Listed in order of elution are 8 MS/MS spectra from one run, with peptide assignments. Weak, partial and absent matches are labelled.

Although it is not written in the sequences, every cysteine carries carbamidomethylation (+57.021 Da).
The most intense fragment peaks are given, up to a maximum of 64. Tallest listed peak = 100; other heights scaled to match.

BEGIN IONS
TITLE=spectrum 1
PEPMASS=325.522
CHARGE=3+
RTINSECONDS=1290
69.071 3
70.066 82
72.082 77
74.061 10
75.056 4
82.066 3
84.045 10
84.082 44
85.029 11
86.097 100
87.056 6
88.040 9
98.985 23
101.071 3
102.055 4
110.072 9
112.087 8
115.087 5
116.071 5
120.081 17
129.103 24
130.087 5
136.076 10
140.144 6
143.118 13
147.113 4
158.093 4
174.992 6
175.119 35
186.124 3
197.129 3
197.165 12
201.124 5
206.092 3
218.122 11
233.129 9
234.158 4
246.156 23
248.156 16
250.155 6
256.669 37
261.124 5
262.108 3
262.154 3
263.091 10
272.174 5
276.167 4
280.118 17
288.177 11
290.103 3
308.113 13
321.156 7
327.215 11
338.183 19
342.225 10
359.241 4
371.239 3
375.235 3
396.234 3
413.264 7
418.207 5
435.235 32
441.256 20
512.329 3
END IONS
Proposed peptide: GIRNVPYR (95%)
Modifications: none
Molecular formula: C43H71N15O11
From protein: Large ribosomal subunit protein eL31 (RPL31, P62899)
Location: 76-83
Organism: Homo sapiens
Measured neutral mass: 973.544 Da
Stretches of unproven order: G1-R3
Assigned peaks: 70.066 (P immonium), 72.082 (V immonium), 86.097 (L/I immonium), 87.056 (N immonium), 112.087 (R-NH3 immonium), 136.076 (Y immonium), 143.118 (a2), 158.093 (y1-NH3), 175.119 (y1), 197.129 (int(VP)), 218.122 (y3++), 233.129 (int(PY-CO)), 261.124 (int(PY)), 262.154 (b5-NH3++), 321.156 (y2-NH3), 327.215 (b3), 338.183 (y2), 413.264 (a4), 418.207 (y3-NH3), 435.235 (y3), 441.256 (b4)

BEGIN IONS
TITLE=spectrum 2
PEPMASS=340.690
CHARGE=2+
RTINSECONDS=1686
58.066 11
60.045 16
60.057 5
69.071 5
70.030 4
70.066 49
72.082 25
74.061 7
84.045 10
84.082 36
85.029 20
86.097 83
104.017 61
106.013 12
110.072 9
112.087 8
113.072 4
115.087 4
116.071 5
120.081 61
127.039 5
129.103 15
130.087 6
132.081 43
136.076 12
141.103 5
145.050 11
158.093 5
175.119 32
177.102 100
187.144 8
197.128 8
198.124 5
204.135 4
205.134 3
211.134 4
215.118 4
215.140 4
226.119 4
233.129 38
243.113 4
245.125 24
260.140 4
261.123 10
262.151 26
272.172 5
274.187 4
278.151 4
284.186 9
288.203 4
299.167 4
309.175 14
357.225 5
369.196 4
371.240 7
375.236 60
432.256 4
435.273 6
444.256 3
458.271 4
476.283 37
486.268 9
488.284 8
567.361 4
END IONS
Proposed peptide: no confident match
Measured neutral mass: 679.365 Da

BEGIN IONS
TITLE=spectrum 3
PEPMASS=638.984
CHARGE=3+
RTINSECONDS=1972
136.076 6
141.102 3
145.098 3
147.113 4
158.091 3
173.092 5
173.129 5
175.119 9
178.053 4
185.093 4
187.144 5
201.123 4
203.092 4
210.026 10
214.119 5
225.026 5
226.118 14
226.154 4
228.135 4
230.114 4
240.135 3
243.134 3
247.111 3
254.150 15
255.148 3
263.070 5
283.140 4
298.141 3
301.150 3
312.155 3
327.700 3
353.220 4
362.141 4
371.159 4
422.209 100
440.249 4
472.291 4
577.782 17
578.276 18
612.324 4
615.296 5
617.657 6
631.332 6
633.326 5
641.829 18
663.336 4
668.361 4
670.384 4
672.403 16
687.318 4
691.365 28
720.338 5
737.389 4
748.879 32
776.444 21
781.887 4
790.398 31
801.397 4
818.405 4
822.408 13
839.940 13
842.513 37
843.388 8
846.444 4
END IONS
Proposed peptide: ATVM[+15.9949]DVKPVDYREYGR (99%)
Modifications: oxidation on M4
Molecular formula: C83H131N23O27S
From protein: Replication protein A 70 kDa DNA-binding subunit (RPA1, P27694)
Location: 589-604
Organism: Homo sapiens
Measured neutral mass: 1913.930 Da
Stretches of unproven order: A1-T2, V3-M4, P8-D10, Y11-G15
Assigned peaks: 136.076 (Y immonium), 145.098 (a2), 158.091 (y1-NH3), 173.092 (b2), 173.129 (int(TV-CO)), 175.119 (y1), 201.123 (int(TV)), 226.154 (int(KP)), 247.111 (int(VM[+15.9949])), 254.150 (b3-H2O), 263.070 (int(M[+15.9949]D)), 312.155 (int(PVD)), 362.141 (int(VM[+15.9949]D)), 422.209 (y6++), 440.249 (int(DVKP)), 577.782 (y9++), 641.829 (y10++), 691.365 (y11++), 748.879 (y12++)

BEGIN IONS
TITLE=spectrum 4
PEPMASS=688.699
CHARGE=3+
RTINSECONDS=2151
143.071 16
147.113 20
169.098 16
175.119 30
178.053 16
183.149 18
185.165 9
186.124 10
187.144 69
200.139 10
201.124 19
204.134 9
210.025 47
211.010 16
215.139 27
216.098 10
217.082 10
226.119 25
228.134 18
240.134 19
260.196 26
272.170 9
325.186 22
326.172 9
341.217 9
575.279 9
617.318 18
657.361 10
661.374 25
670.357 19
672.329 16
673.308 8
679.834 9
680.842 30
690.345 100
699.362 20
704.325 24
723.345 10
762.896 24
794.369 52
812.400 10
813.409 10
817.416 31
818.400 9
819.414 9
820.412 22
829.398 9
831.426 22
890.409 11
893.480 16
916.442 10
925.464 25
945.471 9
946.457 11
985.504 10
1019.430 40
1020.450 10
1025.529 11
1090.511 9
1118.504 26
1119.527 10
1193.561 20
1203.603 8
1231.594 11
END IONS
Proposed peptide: TLPLDKSINHQIESPSER (90%)
Modifications: none
Molecular formula: C88H146N26O31
From protein: LIM and calponin homology domains-containing protein 1 (LIMCH1, Q9UPQ0)
Location: 960-977
Organism: Homo sapiens
Measured neutral mass: 2063.075 Da
Stretches of unproven order: T1-L2, P3-L4, K6-H10, S14-E17
Assigned peaks: 175.119 (y1), 187.144 (a2), 215.139 (b2), 326.172 (int(PLD)), 575.279 (y5), 617.318 (y16+++), 690.345 (y12-NH3++), 704.325 (y6), 762.896 (y13++), 817.416 (y7), 820.412 (y14++), 925.464 (y16++), 945.471 (y8)

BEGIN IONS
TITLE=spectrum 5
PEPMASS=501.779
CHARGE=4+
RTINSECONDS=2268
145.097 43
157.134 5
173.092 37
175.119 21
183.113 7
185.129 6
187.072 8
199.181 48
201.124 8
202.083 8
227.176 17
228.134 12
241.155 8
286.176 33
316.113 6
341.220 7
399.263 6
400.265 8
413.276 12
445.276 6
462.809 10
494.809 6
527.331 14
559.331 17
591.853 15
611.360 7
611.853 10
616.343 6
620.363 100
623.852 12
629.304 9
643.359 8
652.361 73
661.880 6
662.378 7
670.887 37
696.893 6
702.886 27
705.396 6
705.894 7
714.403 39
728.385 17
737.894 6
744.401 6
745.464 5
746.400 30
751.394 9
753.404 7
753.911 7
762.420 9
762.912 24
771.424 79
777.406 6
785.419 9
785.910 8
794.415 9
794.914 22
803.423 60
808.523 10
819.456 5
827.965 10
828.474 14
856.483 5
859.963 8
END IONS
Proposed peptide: TALINSTGEEVAM[+15.9949]RKLVR (99%)
Modifications: oxidation on M13
Molecular formula: C84H150N26O28S
From protein: Prelamin-A/C (LMNA, P02545)
Location: 528-545
Organism: Homo sapiens
Measured neutral mass: 2003.087 Da
Stretches of unproven order: T1-A2, A12-V17
Assigned peaks: 145.097 (a2), 173.092 (b2), 175.119 (y1), 286.176 (b3), 316.113 (int(GEE)), 341.220 (int(LIN)), 399.263 (b4), 413.276 (y7-CH4SO++), 445.276 (y7++), 462.809 (y8-CH4SO++), 494.809 (y8++), 527.331 (y9-CH4SO++), 559.331 (y9++), 591.853 (y10-CH4SO++), 620.363 (y11-CH4SO++), 623.852 (y10++), 643.359 (y11-H2O++), 652.361 (y11++), 670.887 (y12-CH4SO++), 702.886 (y12++), 714.403 (y13-CH4SO++), 737.894 (y13-NH3++), 746.400 (y13++), 771.424 (y14-CH4SO++), 794.415 (y14-H2O++), 794.914 (y14-NH3++), 803.423 (y14++), 827.965 (y15-CH4SO++), 828.474 (y15-CH4SO++ iso1), 859.963 (y15++)

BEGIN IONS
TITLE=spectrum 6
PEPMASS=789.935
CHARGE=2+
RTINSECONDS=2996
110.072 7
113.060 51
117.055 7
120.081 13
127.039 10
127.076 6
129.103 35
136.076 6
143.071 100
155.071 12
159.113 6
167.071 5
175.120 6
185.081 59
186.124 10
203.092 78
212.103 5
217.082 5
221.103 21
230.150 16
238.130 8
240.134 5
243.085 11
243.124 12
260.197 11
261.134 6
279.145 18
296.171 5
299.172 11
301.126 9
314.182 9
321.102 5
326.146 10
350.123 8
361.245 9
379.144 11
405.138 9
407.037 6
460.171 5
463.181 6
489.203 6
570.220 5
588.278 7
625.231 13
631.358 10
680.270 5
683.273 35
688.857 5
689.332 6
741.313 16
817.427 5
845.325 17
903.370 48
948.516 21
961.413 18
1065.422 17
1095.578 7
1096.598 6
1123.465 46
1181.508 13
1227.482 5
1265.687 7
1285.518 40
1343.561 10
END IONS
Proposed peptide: GKQGLFPNNYVTKI (90%)
Modifications: none
Molecular formula: C73H115N19O20
From protein: Unconventional myosin-Ie (MYO1E, Q12965)
Location: 1095-1108
Organism: Homo sapiens
Measured neutral mass: 1577.855 Da
Stretches of unproven order: G1-K2, G4-L5, P7-V11, K13-I14
Assigned peaks: 120.081 (F immonium), 136.076 (Y immonium), 186.124 (b2), 260.197 (y2), 296.171 (b3-H2O), 314.182 (b3), 361.245 (y3), 631.358 (b6), 688.857 (y12-NH3++), 948.516 (y8), 1095.578 (y9), 1265.687 (y11)

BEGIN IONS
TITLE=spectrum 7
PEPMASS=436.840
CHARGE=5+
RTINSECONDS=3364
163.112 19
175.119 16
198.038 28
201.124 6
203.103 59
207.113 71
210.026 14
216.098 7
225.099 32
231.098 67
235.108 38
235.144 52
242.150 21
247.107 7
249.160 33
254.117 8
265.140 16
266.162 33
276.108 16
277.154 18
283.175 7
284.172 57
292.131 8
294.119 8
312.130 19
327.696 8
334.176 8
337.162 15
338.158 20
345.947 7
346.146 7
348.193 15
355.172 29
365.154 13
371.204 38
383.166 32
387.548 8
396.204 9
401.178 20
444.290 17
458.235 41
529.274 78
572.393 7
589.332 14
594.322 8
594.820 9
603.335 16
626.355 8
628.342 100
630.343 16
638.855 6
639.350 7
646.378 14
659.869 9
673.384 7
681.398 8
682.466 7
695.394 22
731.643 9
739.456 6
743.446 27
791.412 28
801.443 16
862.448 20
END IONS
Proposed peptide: TENTKKVIQYLAYVASSHK (99%)
Modifications: none
Molecular formula: C98H158N26O30
From protein: Myosin-9 (MYH9, P35579)
Location: 181-199
Organism: Homo sapiens
Measured neutral mass: 2179.164 Da
Stretches of unproven order: T1-E2, N3-V7, I8-Y10, H18-K19
Assigned peaks: 203.103 (a2), 207.113 (int(AY-CO)), 216.098 (int(NT)), 225.099 (int(SH)), 231.098 (b2), 235.108 (int(AY)), 242.150 (int(IQ)), 249.160 (int(YL-CO)), 265.140 (y5++), 266.162 (y2-H2O), 277.154 (int(YL)), 284.172 (y2), 292.131 (int(QY)), 294.119 (int(SSH-H2O)), 312.130 (int(SSH)), 334.176 (int(AYV)), 348.193 (int(YLA)), 371.204 (y3), 383.166 (int(ASSH)), 396.204 (y7++), 458.235 (y4), 529.274 (y5), 594.322 (b10-H2O++), 594.820 (b10-NH3++), 603.335 (b10++), 628.342 (y6), 659.869 (b11++), 695.394 (b12++), 791.412 (y7), 801.443 (b7), 862.448 (y8)

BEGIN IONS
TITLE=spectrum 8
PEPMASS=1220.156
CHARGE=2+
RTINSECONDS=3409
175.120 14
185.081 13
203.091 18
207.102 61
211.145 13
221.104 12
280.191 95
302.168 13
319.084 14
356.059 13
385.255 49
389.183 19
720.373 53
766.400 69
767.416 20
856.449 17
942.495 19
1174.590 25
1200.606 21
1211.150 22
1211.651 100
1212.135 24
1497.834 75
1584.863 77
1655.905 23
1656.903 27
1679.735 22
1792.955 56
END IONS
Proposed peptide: VTGNFKHASPILPITEFSDIPR (90%)
Modifications: none
Molecular formula: C112H175N29O32
From protein: Lamina-associated polypeptide 2, isoforms beta/gamma (TMPO, P42167)
Location: 298-319
Organism: Homo sapiens
Measured neutral mass: 2438.297 Da
Stretches of unproven order: V1-K6, P10-D19, I20-P21
Assigned peaks: 175.120 (y1), 211.145 (int(PI)), 385.255 (y3), 766.400 (b7-H2O), 942.495 (b9), 1211.150 (precursor-H2O++), 1211.651 (precursor-NH3++), 1497.834 (y13), 1584.863 (y14), 1655.905 (y15), 1656.903 (y15 iso1), 1792.955 (y16)

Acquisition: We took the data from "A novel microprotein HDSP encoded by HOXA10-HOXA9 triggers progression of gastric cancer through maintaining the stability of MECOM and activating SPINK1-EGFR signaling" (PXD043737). organism=Homo sapiens. Proteins were separated by SDS-PAGE, and the band at the HDSP molecular weight or the anti-Flag immunoprecipitates were digested in-gel with trypsin. Analysis was nano-LC-MS/MS on a Q Exactive with a Mascot search against UniProt human. Digestion was done with trypsin. Which instrument and fragmentation? Q Exactive HF and HCD.